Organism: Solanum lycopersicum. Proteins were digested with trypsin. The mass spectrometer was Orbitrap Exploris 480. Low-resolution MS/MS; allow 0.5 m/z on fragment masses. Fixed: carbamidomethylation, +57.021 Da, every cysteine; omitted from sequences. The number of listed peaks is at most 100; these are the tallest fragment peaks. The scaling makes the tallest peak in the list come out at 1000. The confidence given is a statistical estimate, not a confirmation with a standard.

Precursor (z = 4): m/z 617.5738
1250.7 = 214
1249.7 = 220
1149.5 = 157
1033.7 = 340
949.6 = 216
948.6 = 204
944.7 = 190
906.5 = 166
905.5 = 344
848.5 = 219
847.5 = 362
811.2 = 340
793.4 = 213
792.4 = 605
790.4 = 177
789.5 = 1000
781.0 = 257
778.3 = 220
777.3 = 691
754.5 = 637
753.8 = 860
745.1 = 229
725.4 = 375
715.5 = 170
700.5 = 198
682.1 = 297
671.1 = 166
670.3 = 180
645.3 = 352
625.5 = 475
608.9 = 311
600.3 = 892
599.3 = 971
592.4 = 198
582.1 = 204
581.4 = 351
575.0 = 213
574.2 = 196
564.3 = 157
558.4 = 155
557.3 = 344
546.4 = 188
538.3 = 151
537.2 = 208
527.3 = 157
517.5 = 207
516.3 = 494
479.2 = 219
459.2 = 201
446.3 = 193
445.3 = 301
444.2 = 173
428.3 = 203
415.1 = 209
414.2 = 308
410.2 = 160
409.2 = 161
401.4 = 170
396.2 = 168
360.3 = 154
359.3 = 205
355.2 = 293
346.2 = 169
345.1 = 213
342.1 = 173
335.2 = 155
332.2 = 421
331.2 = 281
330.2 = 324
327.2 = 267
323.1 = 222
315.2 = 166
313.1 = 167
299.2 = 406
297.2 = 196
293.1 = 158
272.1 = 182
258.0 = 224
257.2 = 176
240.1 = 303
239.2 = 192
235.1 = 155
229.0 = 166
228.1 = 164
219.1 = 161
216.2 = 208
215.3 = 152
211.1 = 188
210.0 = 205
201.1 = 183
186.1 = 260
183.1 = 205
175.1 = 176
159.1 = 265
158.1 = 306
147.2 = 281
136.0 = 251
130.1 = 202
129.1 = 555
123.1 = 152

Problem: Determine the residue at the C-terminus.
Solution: Lysine, written K.

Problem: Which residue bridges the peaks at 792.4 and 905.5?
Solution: For a gap of 113.1, the match is leucine or isoleucine (L/I), with residue mass 113.1.

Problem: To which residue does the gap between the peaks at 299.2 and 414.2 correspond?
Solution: Spacing 115.0 -> aspartate (D), residue mass 115.0.

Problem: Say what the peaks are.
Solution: y1 147.2 | y3 332.2 | y4 445.3 | y5 516.3 | y6 645.3 | y7 792.4 | y8 905.5 | y9 1033.7 | y10 2+ 575.0 | y11 1249.7 | y11 2+ 625.5 | y12 2+ 682.1 | y13 2+ 725.4 | y14 2+ 753.8 | y15 2+ 789.5 | b2 186.1 | b3 299.2 | b4 414.2 | b7 777.3 | y1-H2O 129.1 | y2-H2O 257.2 | y4-NH3 428.3 | b4-H2O 396.2 | a2 158.1 | y5 M+1 517.5 | b7 M+1 778.3 | y7 M+1 793.4 | y8 M+1 906.5 | y11 M+1 1250.7

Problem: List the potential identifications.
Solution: NALDFTDLAGSLTDKIFEALGQK
Est. probability: 99%